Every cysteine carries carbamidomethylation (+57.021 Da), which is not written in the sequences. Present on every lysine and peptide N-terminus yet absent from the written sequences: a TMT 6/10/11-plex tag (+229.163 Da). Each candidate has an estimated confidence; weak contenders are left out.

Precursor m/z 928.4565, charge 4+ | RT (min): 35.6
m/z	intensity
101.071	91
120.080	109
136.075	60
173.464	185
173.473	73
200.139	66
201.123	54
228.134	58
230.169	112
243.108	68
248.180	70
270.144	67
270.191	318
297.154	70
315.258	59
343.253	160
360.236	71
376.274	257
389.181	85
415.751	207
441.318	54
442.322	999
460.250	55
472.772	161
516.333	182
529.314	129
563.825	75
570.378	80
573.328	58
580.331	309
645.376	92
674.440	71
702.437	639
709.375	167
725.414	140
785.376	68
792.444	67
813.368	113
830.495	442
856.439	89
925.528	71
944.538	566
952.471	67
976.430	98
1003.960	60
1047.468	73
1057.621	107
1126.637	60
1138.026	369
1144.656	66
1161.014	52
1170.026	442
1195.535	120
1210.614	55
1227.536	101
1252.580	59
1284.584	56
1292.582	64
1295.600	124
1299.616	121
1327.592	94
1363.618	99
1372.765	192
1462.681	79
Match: IVPYQNLSLDPATCVFHYAFECFEGM[Oxidation]K
Reliability: 0.99
Molecular formula: C164[13C]8H254N36[15N]2O47S3
Calculated mass: 3709.8025 Da
Precursor error: -1.5 ppm
Explained intensity: 75%
Cleavages seen: 15 of 26
Protein: Branched-chain-amino-acid aminotransferase (CTHT_0042870, G0SAN1)
Neutral mass: 3709.797 Da
Order not fixed by the main ion series: P3-Y4, P11-Y18, F20-C22, G25-M26
Annotation:
442.322 b(2)
702.437 b(4)
944.538 b(6)
830.495 b(5)
1170.026 y(17) 2+
1138.026 y(17)-CH4SO 2+
580.331 y(3)
376.274 y(1)
1372.765 b(10)
516.333 y(3)-CH4SO
709.375 y(4)
343.253 b(1)
1295.600 y(20)-CH4SO 2+
1299.616 y(9)-CH4SO
1195.535 y(18)-CH4SO 2+
230.169 tag ion
120.080 F immonium
1057.621 b(7)
1227.536 y(18) 2+
1363.618 y(9)
1327.592 y(20) 2+
645.376 y(4)-CH4SO
101.071 Q immonium
856.439 y(5)
389.181 PYQ internal
1462.681 y(10)-CH4SO
674.440 a(4)
243.108 QN internal
952.471 y(6)-CH4SO
270.144 PAT internal
792.444 y(5)-CH4SO
200.139 NL-CO internal
1144.656 b(8)
1292.582 y(8)
1126.637 b(8)-H2O
136.075 Y immonium
315.258 a(1)
228.134 NL internal
201.123 LS internal
1161.014 y(17)-H2O 2+

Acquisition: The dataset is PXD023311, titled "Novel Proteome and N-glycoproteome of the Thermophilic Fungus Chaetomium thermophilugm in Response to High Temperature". In terms of species, the sample is from Thermochaetoides thermophila. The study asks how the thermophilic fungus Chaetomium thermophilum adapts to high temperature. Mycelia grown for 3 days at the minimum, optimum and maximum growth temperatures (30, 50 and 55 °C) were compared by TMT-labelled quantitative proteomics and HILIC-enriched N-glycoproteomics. Experimental condition: strain: CGMCC 3.17990; material: mycelium; medium: CCM medium; time: 3 days growth; temperature: 30, 50 and 55 °C mixed in one TMT set; fraction: 15. Peptides were produced with trypsin as the protease. Fragmentation by HCD; spectra measured on Q Exactive Plus.